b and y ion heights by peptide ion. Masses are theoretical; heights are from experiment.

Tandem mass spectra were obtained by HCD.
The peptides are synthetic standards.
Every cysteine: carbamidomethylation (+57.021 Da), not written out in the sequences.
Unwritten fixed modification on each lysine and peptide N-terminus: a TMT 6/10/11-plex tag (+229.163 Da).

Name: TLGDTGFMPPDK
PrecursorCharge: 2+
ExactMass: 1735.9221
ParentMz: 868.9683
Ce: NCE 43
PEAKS
331.218 559 b1+
376.276 999 y1+
444.302 200 b2+
491.303 100 y2+
501.323 110 b3+
588.355 380 y3+
616.350 629 b4+
685.408 769 y4+
717.398 110 b5+
774.419 400 b6+
816.449 80 y5+
921.488 320 b7+
1020.539 10 y7+
1052.528 100 b8+
1121.586 10 y8+

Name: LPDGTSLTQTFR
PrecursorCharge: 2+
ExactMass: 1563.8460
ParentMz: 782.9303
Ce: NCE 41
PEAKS
175.119 390 y1+
322.187 100 y2+
343.254 889 b1+
423.235 80 y3+
440.307 20 b2+
551.294 60 y4+
555.334 310 b3+
612.355 50 b4+
652.341 90 y5+
713.403 100 b5+
765.425 70 y6+
800.435 190 b6+
852.457 100 y7+
913.519 90 b7+
953.505 50 y8+
1010.527 999 y9+
1014.567 50 b8+
1125.553 150 y10+
1142.625 40 b9+
1222.606 819 y11+

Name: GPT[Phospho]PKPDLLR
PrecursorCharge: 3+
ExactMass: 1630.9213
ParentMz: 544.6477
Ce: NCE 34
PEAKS
175.119 100 y1+
287.192 40 b1+
288.203 10 y2+
401.287 140 y3+
510.288 60 b5++
516.314 10 y4+
534.342 999 y7++
565.258 40 b3+
613.367 50 y5+
616.328 60 b7++
672.870 20 b8++
673.376 10 y9++
729.412 10 b9++

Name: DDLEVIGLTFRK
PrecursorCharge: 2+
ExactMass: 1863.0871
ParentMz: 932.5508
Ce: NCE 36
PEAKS
345.197 250 b1+
376.276 999 y1+
460.224 949 b2+
573.308 240 b3+
581.879 80 y8++
679.445 80 y3+
702.351 629 b4+
702.942 310 y10++
744.917 110 b11++
760.456 260 y11++
780.493 80 y4+
801.419 400 b5+
914.503 300 b6+
950.598 370 y6+
971.525 120 b7+
1063.682 300 y7+
1162.751 250 y8+
1291.794 130 y9+
1404.878 250 y10+
1519.905 130 y11+

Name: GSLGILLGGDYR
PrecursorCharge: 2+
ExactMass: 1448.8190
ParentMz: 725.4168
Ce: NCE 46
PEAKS
175.119 390 y1+
287.192 110 b1+
338.182 999 y2+
374.224 230 b2+
482.267 10 y9++
487.308 130 b3+
544.329 589 b4+
567.252 20 y5+
657.413 260 b5+
680.336 20 y6+
770.497 80 b6+
793.420 20 y7+
963.526 20 y9+

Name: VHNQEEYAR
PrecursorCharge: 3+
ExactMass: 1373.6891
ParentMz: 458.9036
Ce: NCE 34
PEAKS
175.119 390 y1+
233.652 539 b2++
246.156 370 y2+
290.674 849 b3++
329.239 979 b1+
354.703 370 b4++
409.219 639 y3+
419.224 260 b5++
466.298 999 b2+
483.746 110 b6++
538.262 819 y4+
580.340 340 b3+
667.305 859 y5+
795.363 220 y6+

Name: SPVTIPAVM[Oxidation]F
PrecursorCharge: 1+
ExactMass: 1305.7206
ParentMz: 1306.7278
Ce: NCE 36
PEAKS
166.086 20 y1+
313.122 60 y2+
317.202 350 b1+
412.190 20 y3+
414.255 20 b2+
513.323 320 b3+
580.280 70 y5+
614.371 999 b4+
727.455 300 b5+
824.508 20 b6+
895.545 80 b7+
994.613 30 b8+

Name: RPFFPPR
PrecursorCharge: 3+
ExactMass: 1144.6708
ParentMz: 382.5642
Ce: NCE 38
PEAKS
175.119 999 y1+
185.116 120 y3++
193.639 190 b1++
242.166 30 b2++
272.172 539 y2+
315.700 460 b3++
380.711 50 y6++
386.271 50 b1+
389.234 829 b4++
437.760 90 b5++
483.324 30 b2+
516.293 360 y4+
630.393 70 b3+
663.361 140 y5+
760.414 350 y6+
777.461 30 b4+

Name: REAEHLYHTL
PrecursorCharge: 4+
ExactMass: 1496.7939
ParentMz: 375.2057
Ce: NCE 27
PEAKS
132.102 130 y1+
193.639 20 b1++
233.150 130 y2+
284.822 140 b5+++
293.679 30 b3++
322.517 30 b6+++
323.682 30 y5++
358.200 519 b4++
370.208 60 y3+
422.558 150 b8+++
426.730 999 b5++
456.240 270 b9+++
483.272 729 b6++
533.272 90 y4+
564.804 899 b7++
633.333 30 b8++
646.356 30 y5+
715.394 60 b4+
852.453 30 b5+
965.537 20 b6+